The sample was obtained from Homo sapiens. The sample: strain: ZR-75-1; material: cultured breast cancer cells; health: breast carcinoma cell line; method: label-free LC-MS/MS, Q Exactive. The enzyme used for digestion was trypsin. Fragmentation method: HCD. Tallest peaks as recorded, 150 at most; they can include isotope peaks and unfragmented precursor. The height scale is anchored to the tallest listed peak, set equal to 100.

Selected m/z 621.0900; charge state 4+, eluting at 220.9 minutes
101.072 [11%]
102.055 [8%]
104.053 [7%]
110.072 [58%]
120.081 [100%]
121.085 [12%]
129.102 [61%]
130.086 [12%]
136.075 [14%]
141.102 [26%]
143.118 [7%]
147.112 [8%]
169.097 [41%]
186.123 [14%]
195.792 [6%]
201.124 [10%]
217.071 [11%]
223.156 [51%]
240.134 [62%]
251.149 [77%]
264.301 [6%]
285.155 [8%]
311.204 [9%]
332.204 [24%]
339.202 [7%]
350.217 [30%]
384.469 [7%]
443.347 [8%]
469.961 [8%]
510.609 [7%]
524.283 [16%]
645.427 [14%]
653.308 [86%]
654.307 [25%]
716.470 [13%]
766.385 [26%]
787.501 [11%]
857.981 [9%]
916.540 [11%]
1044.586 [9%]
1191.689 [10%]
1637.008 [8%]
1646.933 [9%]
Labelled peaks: 147.11 is y1 +K | 223.16 is y4^2 +LGK | 645.43 is y6 +SL | 716.47 is y7 +A | 787.50 is y8 +A | 916.54 is y9 +E | 1044.59 is y10 +Q | 1191.69 is y11 +F | 857.98 is y17^2 | 251.15 is b2 +HL | 350.22 is b3 +V | 653.31 is b6 +MGD | 766.39 is b7 +I | 129.10 is y1-18 | 130.09 is y1-17 | 332.20 is b3-18 | 141.10 is internal-PA-28 | 169.10 is internal-PA | 186.12 is internal-GK | 201.12 is internal-SL | 240.13 is internal-PAA | 285.16 is internal-AVN | 339.20 is internal-PAAV | 524.28 is internal-PAAVNA | 101.07 is imm(Q) | 102.06 is imm(E) | 104.05 is imm(M) | 110.07 is imm(H) | 120.08 is imm(F) | 121.09 is imm(F) iso1 | 654.31 is b6 iso1
Possible sequences:
1. HLVMGDIPAAVNAFQEAASLLGKK at M+1, probability 0.90
Chemical formula: C111H182N30O32S
Matched intensity: 90%
Backbone bonds with an ion: 12 of 23
Source protein: Nuclear autoantigenic sperm protein (NASP, P49321)
Measured neutral mass: 2480.331 Da (M+1 peak)
Order not fixed by the main ion series: H1-L2, M4-D6, P8-A13, S19-L20, L21-K23